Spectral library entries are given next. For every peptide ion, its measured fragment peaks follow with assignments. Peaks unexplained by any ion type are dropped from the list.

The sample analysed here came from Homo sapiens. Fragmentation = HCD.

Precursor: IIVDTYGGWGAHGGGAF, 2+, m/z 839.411
110.072:0.17 [H immonium]
120.081:0.30 [F immonium]
136.076:0.32 [Y immonium]
159.092:0.14 [W immonium]
185.165:0.08 [int. IV-CO]
199.181:1.00 [a2]
213.160:0.08 [int. IV]
215.104:0.07 [int. VD]
217.082:0.08 [int. DT]
227.176:0.81 [b2]
237.123:0.07 [y2]
298.140:0.07 [int. VDT-H2O]
316.152:0.12 [int. VDT]
326.243:0.07 [b3]
545.246:0.26 [y6]
673.303:0.23 [y8]
859.393:0.10 [y9]
916.412:0.11 [y10]
973.429:0.48 [y11]
1136.495:0.23 [y12]
1237.530:0.11 [y13]
1352.576:0.28 [y14]
1451.636:0.29 [y15]
Certainty: 99%

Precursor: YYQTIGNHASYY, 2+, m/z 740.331
101.071:0.17 [Q immonium]
110.072:0.05 [H immonium]
136.076:1.00 [Y immonium]
182.082:0.11 [y1]
292.130:0.07 [int. YQ]
299.139:0.54 [a2]
309.129:0.05 [b2-H2O]
327.134:0.16 [b2]
345.144:0.07 [y2]
380.166:0.07 [int. GNHA]
455.194:0.08 [b3]
538.228:0.10 [b4-H2O]
556.239:0.07 [b4]
568.264:0.08 [b10^2]
640.272:0.06 [y5]
811.335:0.17 [y7]
924.416:0.11 [y8]
1025.470:0.16 [y9]
1118.483:0.05 [b10-NH3]
1135.520:0.09 [b10]
1136.509:0.14 [y10-NH3]
1153.520:0.07 [y10]
Certainty: 99%

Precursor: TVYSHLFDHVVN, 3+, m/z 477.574
110.072:0.23 [H immonium]
120.081:0.06 [F immonium]
133.061:0.21 [y1]
136.076:0.06 [Y immonium]
173.129:1.00 [a2]
201.123:0.16 [b2]
215.103:0.04 [y2-NH3]
232.129:0.13 [y2]
370.149:0.03 [int. YSH-H2O]
388.162:0.06 [int. YSH]
490.751:0.04 [y8^2]
550.764:0.05 [b9^2]
607.288:0.04 [y10-NH3^2]
615.798:0.07 [y10^2]
963.458:0.03 [b8]
Certainty: 99%

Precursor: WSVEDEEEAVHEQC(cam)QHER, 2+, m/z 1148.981
159.092:0.11 [W immonium]
175.119:0.21 [y1]
256.108:0.10 [b2-H2O]
304.161:0.12 [y2]
355.175:0.08 [b3-H2O]
429.197:0.10 [int. EEAV]
441.217:0.15 [y3]
569.275:0.12 [y4]
729.307:0.23 [y5]
840.850:0.28 [y13^2]
857.362:0.34 [y6]
898.372:0.11 [y14^2]
962.888:0.08 [y15^2]
986.407:0.54 [y7]
1012.415:0.18 [y16^2]
1055.950:0.14 [y17^2]
1075.412:0.10 [b9]
1123.468:1.00 [y8]
1139.971:0.30 [precursor-H2O^2]
1140.474:0.63 [precursor-NH3^2]
1222.536:0.39 [y9]
1293.568:0.37 [y10]
1311.546:0.15 [b11]
1422.606:0.24 [y11]
1440.596:0.16 [b12]
1551.658:0.14 [y12]
1680.690:0.13 [y13]
1795.716:0.11 [y14]
2122.832:0.08 [b17]
Certainty: 99%